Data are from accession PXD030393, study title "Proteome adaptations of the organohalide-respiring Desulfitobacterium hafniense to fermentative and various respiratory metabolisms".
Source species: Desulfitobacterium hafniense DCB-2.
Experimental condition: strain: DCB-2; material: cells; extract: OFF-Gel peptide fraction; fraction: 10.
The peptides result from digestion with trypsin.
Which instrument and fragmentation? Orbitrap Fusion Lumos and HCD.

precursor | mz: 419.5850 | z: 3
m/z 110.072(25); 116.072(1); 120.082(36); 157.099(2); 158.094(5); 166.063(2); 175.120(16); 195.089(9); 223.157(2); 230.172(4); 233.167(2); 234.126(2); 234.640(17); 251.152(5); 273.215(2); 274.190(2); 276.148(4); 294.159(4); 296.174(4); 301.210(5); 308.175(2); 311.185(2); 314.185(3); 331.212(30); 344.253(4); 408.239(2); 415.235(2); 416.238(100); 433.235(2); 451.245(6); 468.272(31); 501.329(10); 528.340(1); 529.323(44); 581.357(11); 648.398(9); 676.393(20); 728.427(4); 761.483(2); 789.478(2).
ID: (+229.16)-ADIFLHGVR (confidence 99%)
Mods: a TMT 6/10/11-plex tag on the N-terminus | Matched intensity: 94% | Bond coverage: 8 of 8 | Taxon: Desulfitobacterium hafniense
Matched peaks: 175.120 y1+; 274.190 y2+; 331.212 y3+; 468.272 y4+; 234.640 y4++; 581.357 y5+; 728.427 y6+; 301.210 b1+; 416.238 b2+; 529.323 b3+; 676.393 b4+; 789.478 b5+; 158.094 y1-NH3+; 314.185 y3-NH3+; 451.245 y4-NH3+; 273.215 a1+; 501.329 a3+; 648.398 a4+; 761.483 a5+; 157.099 internal GV; 195.089 internal HG; 223.157 internal LH-CO; 251.152 internal LH; 294.159 internal HGV; 308.175 internal LHG; 110.072 immonium H; 120.082 immonium F; 230.172 intact tag